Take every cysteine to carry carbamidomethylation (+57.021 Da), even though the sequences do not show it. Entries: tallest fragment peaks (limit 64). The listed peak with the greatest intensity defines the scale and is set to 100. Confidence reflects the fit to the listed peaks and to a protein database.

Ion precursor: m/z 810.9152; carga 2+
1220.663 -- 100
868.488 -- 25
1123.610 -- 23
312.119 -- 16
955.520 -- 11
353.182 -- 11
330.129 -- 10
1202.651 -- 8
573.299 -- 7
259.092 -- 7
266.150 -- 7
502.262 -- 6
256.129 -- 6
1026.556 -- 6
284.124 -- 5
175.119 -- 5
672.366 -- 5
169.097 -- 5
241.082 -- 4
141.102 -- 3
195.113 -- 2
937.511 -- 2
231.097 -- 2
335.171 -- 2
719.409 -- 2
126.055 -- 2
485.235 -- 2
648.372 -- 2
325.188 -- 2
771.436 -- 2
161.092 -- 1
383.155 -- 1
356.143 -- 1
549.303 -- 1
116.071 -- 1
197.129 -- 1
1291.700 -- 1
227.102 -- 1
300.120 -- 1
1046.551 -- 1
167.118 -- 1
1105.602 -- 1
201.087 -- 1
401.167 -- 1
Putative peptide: EEAAPPASPVVAPTER (0.99)
Modifications: none
Molecular formula: C70H113N19O25
Taxon: Spodoptera frugiperda
Observed mass: 1619.816 Da
Order not shown by the fragments: P13-E15
Peaks accounted for:
1220.663: y12
868.488: y8
1123.610: y11
312.119: b3-H2O
955.520: y9
353.182: int(PPAS)
330.129: b3
1202.651: y12-H2O
573.299: y5
259.092: b2
266.150: int(APP)
502.262: y4
256.129: int(PAS)
1026.556: y10
175.119: y1
672.366: y6
169.097: int(AP)
241.082: b2-H2O
141.102: int(AP-CO)
195.113: int(PP)
937.511: y9-H2O
231.097: a2
485.235: y4-NH3
771.436: y7
383.155: b4-H2O
549.303: int(PPASPV)
197.129: int(PV)
1291.700: y13
167.118: int(PP-CO)
1105.602: y11-H2O
201.087: int(EA)
401.167: b4

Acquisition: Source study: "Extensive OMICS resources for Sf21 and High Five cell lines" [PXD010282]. Species listed for the study: Spodoptera frugiperda and Trichoplusia ni. Experimental condition: strain: Sf21; material: cells; extract: tryptic peptides, high pH reversed-phase prefractionated; method: MaxQuant Andromeda peak list, HCD FTMS. The proteins were cleaved with trypsin. The peak lists were processed by MaxQuant, which moves fragments of known charge to their 1+ m/z.